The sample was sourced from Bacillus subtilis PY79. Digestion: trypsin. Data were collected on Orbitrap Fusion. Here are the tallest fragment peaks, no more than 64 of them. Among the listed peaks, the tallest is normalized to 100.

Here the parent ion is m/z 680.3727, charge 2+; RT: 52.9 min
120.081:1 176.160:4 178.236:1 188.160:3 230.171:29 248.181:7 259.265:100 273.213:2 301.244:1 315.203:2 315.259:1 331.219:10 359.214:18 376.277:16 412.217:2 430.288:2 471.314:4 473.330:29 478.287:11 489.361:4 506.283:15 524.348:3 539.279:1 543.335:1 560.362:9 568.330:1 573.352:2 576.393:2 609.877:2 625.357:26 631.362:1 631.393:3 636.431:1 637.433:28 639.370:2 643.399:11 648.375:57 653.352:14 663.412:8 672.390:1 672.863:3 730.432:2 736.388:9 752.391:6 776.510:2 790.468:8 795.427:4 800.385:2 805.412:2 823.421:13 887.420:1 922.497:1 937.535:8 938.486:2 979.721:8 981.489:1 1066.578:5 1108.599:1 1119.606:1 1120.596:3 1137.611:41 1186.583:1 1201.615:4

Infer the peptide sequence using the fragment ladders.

Neutral mass 1358.731 Da (precursor m/z 680.3727, 2+).

y series from the C-terminal end, starting value H2O + H+ (19.018):
y1 376.277: +357.259 = K(+229.16)
y2 473.330: +97.053 = P
y3 560.362: +87.032 = S
Step from the final y ion to the whole peptide (MH+): 799.38 = an open gap

Take a proton (1.007) as the start and read the b series from the N-terminus:
b1 359.214: +358.207 = E with the terminal +229.16
b2 506.283: +147.069 = F
b3 653.352: +147.069 = F
b4 800.385: +147.033 = M(+15.99)
b5 887.420: +87.035 = S
Subtract the last b ion from the whole peptide (MH+, less water): 454.31 = possibly K(+229.16) + P (order not shown)

For the matched peptide, (+229.16)-EFFM(+15.99)SPK(+229.16), the calculated mass is 1358.731 Da.

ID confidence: very strong
Identified fragments:
648.375 precursor-CH4SO++
473.330 y2
230.171 intact tag
625.357 a3
359.214 b1
376.277 y1
506.283 b2
653.352 b3
823.421 b5-CH4SO
478.287 a2
643.399 y4-CH4SO
331.219 a1
560.362 y3
736.388 b4-CH4SO
937.535 y6-CH4SO
790.468 y5-CH4SO
800.385 b4
120.081 imm(F)
887.420 b5
543.335 y3-NH3